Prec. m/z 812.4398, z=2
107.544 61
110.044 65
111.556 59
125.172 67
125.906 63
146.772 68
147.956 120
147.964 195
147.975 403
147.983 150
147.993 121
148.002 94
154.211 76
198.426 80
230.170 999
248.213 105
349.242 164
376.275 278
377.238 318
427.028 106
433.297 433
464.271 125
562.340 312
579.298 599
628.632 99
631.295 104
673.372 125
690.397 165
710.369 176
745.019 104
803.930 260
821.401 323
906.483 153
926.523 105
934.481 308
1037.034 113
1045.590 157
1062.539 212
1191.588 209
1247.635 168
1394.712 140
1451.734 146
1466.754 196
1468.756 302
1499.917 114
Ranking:
1) [TMT6plex]-FSDNQLQEGK[TMT6plex]	99%
Mods: a TMT 6/10/11-plex tag on the N-terminus and a TMT 6/10/11-plex tag on K10
Monoisotopic mass: 1622.8670 Da
Precursor error: -1.2 ppm
Cleavages seen: 8 of 9
Precursor neutral mass: 1622.865 Da
Order taken from the database: N4-Q5
What each peak is: whole tag 230.170; a1 349.242; y1 376.275; b1 377.238; y2 433.297; b2 464.271; y3 562.340; b3 579.298; y4-17 673.372; y4 690.397; precursor-17(2+) 803.930; b5 821.401; a6 906.483; b6 934.481; y7 1045.590; b7 1062.539; b8 1191.588; y9 1247.635

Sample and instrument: The sample was obtained from Canis lupus familiaris. The sample: strain: MDCK-II. Enzymatic digestion was performed using trypsin. Instrument for these spectra: Orbitrap Fusion Lumos.